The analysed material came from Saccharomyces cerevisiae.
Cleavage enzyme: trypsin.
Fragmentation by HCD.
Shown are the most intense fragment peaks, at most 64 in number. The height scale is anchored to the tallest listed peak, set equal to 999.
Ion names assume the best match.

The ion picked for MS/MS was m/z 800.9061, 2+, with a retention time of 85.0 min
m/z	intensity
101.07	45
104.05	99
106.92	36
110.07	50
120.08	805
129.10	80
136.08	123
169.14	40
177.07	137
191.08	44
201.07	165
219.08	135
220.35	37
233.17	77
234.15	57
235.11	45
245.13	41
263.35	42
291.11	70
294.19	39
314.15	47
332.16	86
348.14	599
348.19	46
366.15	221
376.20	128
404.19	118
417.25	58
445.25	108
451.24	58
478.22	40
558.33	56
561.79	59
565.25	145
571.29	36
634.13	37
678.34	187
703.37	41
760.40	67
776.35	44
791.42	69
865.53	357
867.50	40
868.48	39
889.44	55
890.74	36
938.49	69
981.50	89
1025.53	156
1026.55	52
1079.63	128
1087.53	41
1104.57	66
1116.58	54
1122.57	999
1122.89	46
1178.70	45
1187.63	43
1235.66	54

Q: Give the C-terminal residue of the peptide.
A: It is lysine (K).

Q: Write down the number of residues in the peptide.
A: 14 amino acid residues.

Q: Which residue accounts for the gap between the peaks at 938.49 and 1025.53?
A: The difference is 87.04, which corresponds to serine (S), residue mass 87.03.

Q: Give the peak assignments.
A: {"y2+ +SK": 234.15, "y4+ +DE": 478.22, "y5+ +S": 565.25, "y6+ +L": 678.34, "y7+ +I": 791.42, "y8+ +F": 938.49, "y9+ +S": 1025.53, "y10+ +P": 1122.57, "y10++": 561.79, "y11+ +L": 1235.66, "b2+ +MS": 219.08, "b3+ +F": 366.15, "y1-H2O+": 129.10, "y10-H2O+": 1104.57, "b2-H2O+": 201.07, "b3-H2O+": 348.14, "a2+": 191.08, "int(SF)": 235.11, "int(PSF-H2O)": 314.15, "int(PSF)": 332.16, "int(SFLP)": 445.25, "int(PSFIL)": 558.33, "imm M": 104.05, "imm F": 120.08}

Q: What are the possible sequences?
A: MSFLPSFILSDESK
Probability: 99%

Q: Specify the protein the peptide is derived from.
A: Mitochondrial import receptor subunit TOM7 (TOM7, P53507), residues 1 to 14.

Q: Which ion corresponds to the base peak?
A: m/z: 1122.57 | Ion: y10+ | Description: the last 10 residues (PSFILSDESK), charge 1+